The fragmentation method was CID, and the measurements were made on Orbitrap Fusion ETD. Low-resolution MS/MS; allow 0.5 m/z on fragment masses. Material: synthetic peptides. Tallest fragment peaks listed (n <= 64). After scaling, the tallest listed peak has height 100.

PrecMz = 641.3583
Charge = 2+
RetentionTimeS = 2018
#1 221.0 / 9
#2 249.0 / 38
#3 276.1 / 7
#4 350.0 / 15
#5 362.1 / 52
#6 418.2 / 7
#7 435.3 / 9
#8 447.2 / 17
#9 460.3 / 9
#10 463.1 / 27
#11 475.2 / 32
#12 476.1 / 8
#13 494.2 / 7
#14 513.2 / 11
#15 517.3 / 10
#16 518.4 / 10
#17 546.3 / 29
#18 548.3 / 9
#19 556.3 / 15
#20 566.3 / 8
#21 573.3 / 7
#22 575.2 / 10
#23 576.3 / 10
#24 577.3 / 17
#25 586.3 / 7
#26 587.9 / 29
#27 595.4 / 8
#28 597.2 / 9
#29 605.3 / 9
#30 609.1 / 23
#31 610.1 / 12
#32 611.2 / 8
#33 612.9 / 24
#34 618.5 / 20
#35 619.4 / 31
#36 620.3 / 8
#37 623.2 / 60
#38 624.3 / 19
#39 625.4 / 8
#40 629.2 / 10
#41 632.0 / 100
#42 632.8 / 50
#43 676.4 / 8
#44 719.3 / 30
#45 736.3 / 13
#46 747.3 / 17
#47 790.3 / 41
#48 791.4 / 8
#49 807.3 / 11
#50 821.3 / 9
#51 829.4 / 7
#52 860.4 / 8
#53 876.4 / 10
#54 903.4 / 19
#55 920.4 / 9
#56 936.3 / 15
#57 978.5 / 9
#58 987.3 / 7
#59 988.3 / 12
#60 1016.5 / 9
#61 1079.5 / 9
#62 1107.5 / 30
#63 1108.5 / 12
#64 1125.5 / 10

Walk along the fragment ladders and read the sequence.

Precursor record: m/z 641.3583 | charge 2+ | neutral mass 1280.702 Da.

In the y series, reading runs from the C-terminus and begins at water plus a proton (19.018):
y ion 460.3: +441.3 = a gap of unknown composition
y ion 573.3: +113.0 = L/I
y ion 736.3: +163.0 = Y
y ion 807.3: +71.0 = A
y ion 920.4: +113.1 = L/I
Mass difference, last y ion to MH+: 361.3 = a gap of unknown composition

From the N-terminus, the b series, with one proton (1.007) as its origin:
b2 249.0: +248.0 = tentatively F + T, or M(+15.99) + T, order unknown
b3 362.1: +113.1 = L/I
b4 475.2: +113.1 = L/I
b5 546.3: +71.1 = A
b ion 978.5: +432.2 = a gap of unknown composition
b ion 1107.5: +129.0 = E
Between the last b ion and the whole peptide (MH+ - H2O): 156.2 = R

Across the two ladders, b 978.5 to the complement of y 460.3: 156.1 = R

Partial sequence: <248.0>LLAYLRER. Any L could be I.

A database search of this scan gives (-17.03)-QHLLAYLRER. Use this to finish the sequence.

248.0 = (-17.03)-QH (calculated 248.091)
Its calculated mass is 1280.699 Da, and the precursor gives 1280.702.

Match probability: 0.99
Peak identities: a2 at 221.0; b2 at 249.0; b3 at 362.1; a4 at 447.2; y3 at 460.3; b4 at 475.2; b4 13C at 476.1; y8²⁺ at 517.3; b5 at 546.3; y4-NH3 at 556.3; y4 at 573.3; y9²⁺ at 586.3; parent-H2O²⁺ at 632.0; y5-NH3 at 719.3; y5 at 736.3; y6-NH3 at 790.3; y6-NH3 13C at 791.4; y6 at 807.3; y7-NH3 at 903.4; y7 at 920.4; b8 at 978.5; y8-NH3 at 1016.5; a9 at 1079.5; b9 at 1107.5; b9 13C at 1108.5